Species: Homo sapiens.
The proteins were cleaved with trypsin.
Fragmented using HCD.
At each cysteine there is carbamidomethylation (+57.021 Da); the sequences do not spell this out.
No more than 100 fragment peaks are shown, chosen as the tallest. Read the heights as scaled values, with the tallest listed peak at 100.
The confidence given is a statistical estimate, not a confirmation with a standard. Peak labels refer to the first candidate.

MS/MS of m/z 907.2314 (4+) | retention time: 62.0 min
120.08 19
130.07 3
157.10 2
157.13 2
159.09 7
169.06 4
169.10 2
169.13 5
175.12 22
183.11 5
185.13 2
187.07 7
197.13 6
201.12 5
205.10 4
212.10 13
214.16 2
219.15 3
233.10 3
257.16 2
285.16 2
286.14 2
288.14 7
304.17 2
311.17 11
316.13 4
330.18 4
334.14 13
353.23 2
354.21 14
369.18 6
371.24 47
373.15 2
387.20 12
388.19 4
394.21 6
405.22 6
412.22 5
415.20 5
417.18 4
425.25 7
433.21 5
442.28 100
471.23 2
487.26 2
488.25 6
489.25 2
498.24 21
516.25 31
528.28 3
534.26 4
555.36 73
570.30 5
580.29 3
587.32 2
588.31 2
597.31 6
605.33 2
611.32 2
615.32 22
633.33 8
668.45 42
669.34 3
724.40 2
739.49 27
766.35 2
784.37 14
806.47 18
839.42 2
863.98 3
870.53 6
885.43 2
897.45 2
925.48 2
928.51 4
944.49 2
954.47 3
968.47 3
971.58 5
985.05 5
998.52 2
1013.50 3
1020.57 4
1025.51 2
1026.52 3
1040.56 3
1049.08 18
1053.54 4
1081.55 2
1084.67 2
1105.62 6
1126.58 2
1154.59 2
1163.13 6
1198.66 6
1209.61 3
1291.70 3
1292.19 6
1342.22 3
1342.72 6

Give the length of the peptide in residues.
The peptide is 33 residues long.

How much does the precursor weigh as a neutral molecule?
That works out to 3624.896 Da: (m/z − 1.00728) × 4.

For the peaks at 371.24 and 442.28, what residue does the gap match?
A residue mass of 71.04, that of alanine (A), matches the observed gap of 71.04.

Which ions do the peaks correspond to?
120.08 (immonium F) | 157.13 (int(AL-CO)) | 159.09 (immonium W) | 169.06 (b2-H2O) | 169.10 (int(AP)) | 169.13 (int(VP-CO)) | 175.12 (y1) | 183.11 (int(VT-H2O)) | 185.13 (int(AL)) | 187.07 (b2) | 197.13 (int(VP)) | 201.12 (int(VT)) | 205.10 (int(GF)) | 212.10 (int(PN)) | 233.10 (int(TM)) | 257.16 (y2-NH3) | 286.14 (int(DIG)) | 288.14 (int(TW)) | 304.17 (int(GFV)) | 311.17 (int(VPN)) | 316.13 (b3-H2O) | 334.14 (b3) | 353.23 (y3-H2O) | 354.21 (y3-NH3) | 371.24 (y3) | 373.15 (int(WAD)) | 387.20 (int(VTW)) | 405.22 (a4) | 412.22 (int(TVPN)) | 415.20 (b4-H2O) | 425.25 (y4-NH3) | 433.21 (b4) | 442.28 (y4) | 516.25 (b5-H2O) | 528.28 (int(IREE)) | 534.26 (b5) | 555.36 (y5) | 605.33 (a6) | 615.32 (b6-H2O) | 633.33 (b6) | 668.45 (y6) | 669.34 (int(PNVTWA)) | 739.49 (y7) | 806.47 (y14²⁺) | 863.98 (y15²⁺) | 870.53 (y8) | 925.48 (b9-H2O) | 928.51 (y16²⁺) | 971.58 (y9) | 985.05 (y17²⁺) | 1020.57 (y18²⁺) | 1026.52 (b10-H2O) | 1040.56 (y19-NH3²⁺) | 1049.08 (y19²⁺) | 1105.62 (y20²⁺) | 1163.13 (y21²⁺) | 1198.66 (y22²⁺) | 1291.70 (y23²⁺) | 1292.19 (y23²⁺ isotope) | 1342.22 (y24²⁺) | 1342.72 (y24²⁺ isotope)

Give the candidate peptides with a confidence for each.
- EGFVTVPNVTWADIGALEDIREELTMAILAPVR (99%)

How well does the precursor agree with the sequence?
Calculated m/z: 907.2288; error: +2.8 ppm.

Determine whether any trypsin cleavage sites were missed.
1 missed, following R21.

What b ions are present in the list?
b2, b3, b4, b5 and b6.